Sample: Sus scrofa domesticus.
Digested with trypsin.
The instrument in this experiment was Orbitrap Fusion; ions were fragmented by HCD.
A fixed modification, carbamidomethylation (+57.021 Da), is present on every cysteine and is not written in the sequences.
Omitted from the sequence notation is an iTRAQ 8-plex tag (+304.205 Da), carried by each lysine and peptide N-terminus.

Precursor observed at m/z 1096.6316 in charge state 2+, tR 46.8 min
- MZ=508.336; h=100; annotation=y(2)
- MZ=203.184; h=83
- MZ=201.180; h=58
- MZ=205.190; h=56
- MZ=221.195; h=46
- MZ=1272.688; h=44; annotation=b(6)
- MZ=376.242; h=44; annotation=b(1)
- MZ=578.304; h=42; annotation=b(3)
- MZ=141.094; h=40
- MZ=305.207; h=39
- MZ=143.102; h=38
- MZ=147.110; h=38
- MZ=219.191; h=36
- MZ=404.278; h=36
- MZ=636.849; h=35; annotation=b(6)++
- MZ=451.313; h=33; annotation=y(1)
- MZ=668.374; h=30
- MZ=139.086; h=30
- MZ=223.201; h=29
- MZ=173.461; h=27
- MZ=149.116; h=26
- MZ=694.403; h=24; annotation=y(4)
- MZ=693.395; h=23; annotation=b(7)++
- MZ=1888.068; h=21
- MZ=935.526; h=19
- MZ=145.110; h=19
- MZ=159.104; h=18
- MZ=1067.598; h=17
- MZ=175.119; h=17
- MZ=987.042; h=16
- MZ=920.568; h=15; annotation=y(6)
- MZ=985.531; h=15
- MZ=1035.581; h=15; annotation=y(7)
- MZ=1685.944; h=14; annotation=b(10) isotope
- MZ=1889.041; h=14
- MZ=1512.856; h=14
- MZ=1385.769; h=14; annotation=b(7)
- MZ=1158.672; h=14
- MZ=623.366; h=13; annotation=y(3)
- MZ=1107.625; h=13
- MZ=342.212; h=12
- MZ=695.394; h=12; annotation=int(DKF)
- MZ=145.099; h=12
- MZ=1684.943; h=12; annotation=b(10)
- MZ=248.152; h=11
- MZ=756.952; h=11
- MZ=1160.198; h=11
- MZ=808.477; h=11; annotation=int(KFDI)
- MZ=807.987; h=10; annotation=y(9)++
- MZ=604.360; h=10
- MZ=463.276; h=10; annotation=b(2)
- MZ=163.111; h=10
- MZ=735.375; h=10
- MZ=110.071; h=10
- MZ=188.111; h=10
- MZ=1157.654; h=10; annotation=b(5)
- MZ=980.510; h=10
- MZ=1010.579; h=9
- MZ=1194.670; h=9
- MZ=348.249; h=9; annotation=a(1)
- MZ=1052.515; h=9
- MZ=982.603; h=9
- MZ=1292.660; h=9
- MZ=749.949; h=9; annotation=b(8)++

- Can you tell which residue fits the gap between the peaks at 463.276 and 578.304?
  For a gap of 115.028, the match is aspartate (D), with residue mass 115.027.

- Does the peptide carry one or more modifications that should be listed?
  No, none to report.

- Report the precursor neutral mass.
  First m/z − 1.00728, then × 2: 2191.249 Da.

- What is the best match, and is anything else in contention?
  ASDKFDIIADGK [confident, 99%]

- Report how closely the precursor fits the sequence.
  The calculated m/z is 1096.6381, so the error is -5.9 ppm.

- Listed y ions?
  y1, y2, y3, y4, y6, y7 and y9.